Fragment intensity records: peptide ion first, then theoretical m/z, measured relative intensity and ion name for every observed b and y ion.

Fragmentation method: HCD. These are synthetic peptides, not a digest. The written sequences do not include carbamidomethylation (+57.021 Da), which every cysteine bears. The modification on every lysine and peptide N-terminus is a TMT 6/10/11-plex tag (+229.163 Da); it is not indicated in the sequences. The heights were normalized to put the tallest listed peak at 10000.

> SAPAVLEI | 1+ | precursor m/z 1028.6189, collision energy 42
261.145 ... 100 y2 / 317.202 ... 10000 b1
388.239 ... 7998 b2 / 485.292 ... 2200 b3
556.329 ... 6499 b4 / 655.398 ... 1600 b5
768.482 ... 300 b6

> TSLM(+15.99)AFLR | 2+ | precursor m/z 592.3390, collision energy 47
175.119 ... 10000 y1 / 288.203 ... 1100 y2
331.218 ... 2200 b1 / 418.250 ... 5601 b2
435.271 ... 900 y3 / 506.309 ... 2200 y4
531.334 ... 6401 b3 / 678.369 ... 1300 b4
749.406 ... 600 b5

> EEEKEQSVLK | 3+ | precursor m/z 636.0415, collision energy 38
359.213 ... 3845 b1 / 376.276 ... 10000 y1
488.255 ... 2051 b2 / 489.360 ... 5898 y2
552.303 ... 4358 b5(2+) / 588.428 ... 2563 y3
616.332 ... 4614 b6(2+) / 645.413 ... 2563 y7(2+)
659.848 ... 4358 b7(2+) / 675.460 ... 4102 y4
709.382 ... 2820 b8(2+) / 765.924 ... 3076 b9(2+)
774.456 ... 2307 y9(2+) / 803.519 ... 2051 y5
932.561 ... 1025 y6

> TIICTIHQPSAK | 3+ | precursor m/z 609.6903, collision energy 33
267.676 ... 100 y3(2+) / 316.202 ... 300 y4(2+)
331.218 ... 200 b1 / 376.276 ... 900 y1
444.302 ... 400 b2 / 447.313 ... 500 y2
448.761 ... 900 y6(2+) / 534.345 ... 900 y3
534.807 ... 2700 b7(2+) / 557.386 ... 600 b3
598.837 ... 3401 b8(2+) / 631.398 ... 10000 y4
717.417 ... 500 b4 / 759.456 ... 900 y5
818.464 ... 2100 b5 / 896.515 ... 300 y6
931.548 ... 2700 b6 / 1068.607 ... 300 b7

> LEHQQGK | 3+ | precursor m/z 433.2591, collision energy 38
305.182 ... 2000 b3(2+) / 343.254 ... 1801 b1
369.211 ... 2000 b4(2+) / 376.276 ... 1300 y1
433.297 ... 10000 y2 / 472.297 ... 9199 b2
561.356 ... 3000 y3 / 609.356 ... 3799 b3
689.414 ... 500 y4 / 737.414 ... 300 b4

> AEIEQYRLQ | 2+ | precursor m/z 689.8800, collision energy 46
147.076 ... 2400 y1 / 260.160 ... 1100 y2
301.207 ... 2800 b1 / 416.262 ... 300 y3
430.250 ... 10000 b2 / 543.334 ... 5000 b3
579.325 ... 1000 y4 / 672.377 ... 7300 b4
707.383 ... 1300 y5 / 800.435 ... 3000 b5
836.426 ... 500 y6 / 949.510 ... 1000 y7
963.498 ... 900 b6 / 1078.553 ... 400 y8

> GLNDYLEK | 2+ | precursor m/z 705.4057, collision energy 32
287.192 ... 1600 b1 / 376.276 ... 4299 y1
400.276 ... 2000 b2 / 505.318 ... 2500 y2
514.319 ... 1300 b3 / 618.402 ... 1801 y3
629.346 ... 10000 b4 / 781.466 ... 7900 y4
792.409 ... 2100 b5 / 896.493 ... 1300 y5
905.493 ... 2100 b6 / 1010.536 ... 2100 y6
1034.536 ... 3401 b7 / 1123.620 ... 900 y7

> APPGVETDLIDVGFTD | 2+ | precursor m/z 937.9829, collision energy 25
134.045 ... 244 y1 / 235.092 ... 7564 y2
301.207 ... 10000 b1 / 382.161 ... 2196 y3
398.260 ... 732 b2 / 439.182 ... 2196 y4
538.251 ... 2683 y5 / 552.334 ... 976 b4
651.403 ... 5610 b5 / 653.278 ... 2439 y6
766.362 ... 488 y7 / 780.445 ... 4392 b6
881.493 ... 1464 b7 / 996.520 ... 8297 b8
1109.604 ... 5855 b9 / 1222.688 ... 7076 b10
1337.715 ... 6587 b11 / 1436.783 ... 6587 b12
1493.805 ... 2196 b13 / 1574.758 ... 488 y15

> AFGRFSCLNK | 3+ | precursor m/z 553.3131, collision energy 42
301.207 ... 6099 b1 / 331.203 ... 2000 b4(2+)
376.276 ... 8198 y1 / 448.276 ... 3000 b2
490.319 ... 10000 y2 / 505.297 ... 2700 b3
528.268 ... 1100 b7(2+) / 603.403 ... 3999 y3
605.832 ... 1000 y8(2+) / 641.832 ... 1200 b9(2+)
679.366 ... 1500 y9(2+) / 763.433 ... 3000 y4
850.465 ... 3101 y5 / 997.534 ... 1100 y6

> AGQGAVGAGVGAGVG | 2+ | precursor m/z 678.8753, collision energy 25
175.108 ... 2001 y2 / 232.129 ... 1000 y3
303.166 ... 1250 y4 / 360.188 ... 2750 y5
459.256 ... 1000 y6 / 486.287 ... 500 b3
516.278 ... 1000 y7 / 614.346 ... 3501 b5
644.336 ... 1500 y9 / 713.414 ... 9499 b6
770.436 ... 2251 b7 / 841.473 ... 7253 b8
898.494 ... 10000 b9 / 997.563 ... 8004 b10
1054.584 ... 2500 b11 / 1125.621 ... 2500 b12
1182.643 ... 4002 b13

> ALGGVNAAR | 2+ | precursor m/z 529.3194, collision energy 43
175.119 ... 10000 y1 / 246.156 ... 900 y2
301.207 ... 5698 b1 / 317.193 ... 1000 y3
414.291 ... 1899 b2 / 431.236 ... 500 y4
471.313 ... 1400 b3 / 528.334 ... 7700 b4
530.305 ... 200 y5 / 587.326 ... 500 y6
627.403 ... 3501 b5 / 644.347 ... 1801 y7
741.446 ... 3601 b6 / 757.432 ... 1700 y8
812.483 ... 1000 b7